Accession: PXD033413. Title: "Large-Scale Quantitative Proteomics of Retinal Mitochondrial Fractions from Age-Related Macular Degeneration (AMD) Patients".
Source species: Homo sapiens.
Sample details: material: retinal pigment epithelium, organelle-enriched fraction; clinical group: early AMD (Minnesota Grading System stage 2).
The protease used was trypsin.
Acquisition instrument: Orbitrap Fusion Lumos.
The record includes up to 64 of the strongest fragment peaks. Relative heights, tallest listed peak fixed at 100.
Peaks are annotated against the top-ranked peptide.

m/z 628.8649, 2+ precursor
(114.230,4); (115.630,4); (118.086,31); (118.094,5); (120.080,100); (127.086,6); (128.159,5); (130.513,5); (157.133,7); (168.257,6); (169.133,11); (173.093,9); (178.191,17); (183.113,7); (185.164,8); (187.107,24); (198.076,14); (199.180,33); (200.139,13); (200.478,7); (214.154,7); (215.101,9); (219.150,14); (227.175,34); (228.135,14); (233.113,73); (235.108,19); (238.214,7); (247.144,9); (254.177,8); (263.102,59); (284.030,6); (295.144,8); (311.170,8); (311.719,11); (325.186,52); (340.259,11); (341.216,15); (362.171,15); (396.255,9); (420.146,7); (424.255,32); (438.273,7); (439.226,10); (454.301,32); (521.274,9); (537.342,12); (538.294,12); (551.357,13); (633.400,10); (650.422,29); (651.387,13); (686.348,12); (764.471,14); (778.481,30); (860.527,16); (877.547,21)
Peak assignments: y1 at 118.086, imm(F) at 120.080, a2 at 199.180, int LN-CO at 200.139, y2-H2O at 215.101, int VF-CO at 219.150, b2 at 227.175, int LN at 228.135, y2 at 233.113, int FD-CO at 235.108, int VF at 247.144, int FD at 263.102, int NPV at 311.170, int LNP at 325.186, b3 at 340.259, int LLN at 341.216, y3-H2O at 362.171, int LNPV at 424.255, int LLNP at 438.273, int NPVQ at 439.226, b4 at 454.301, b5 at 551.357, b6-NH3 at 633.400, b6 at 650.422, int PVQVFD at 686.348, b7 at 778.481, b8-NH3 at 860.527, b8 at 877.547
Peptide call: ILLNPVQVFDV (prob. 0.99)
PTMs: none; Precursor mass error: -1.9 ppm; Share of listed intensity explained: 73%; Cleavages seen: 9 of 10; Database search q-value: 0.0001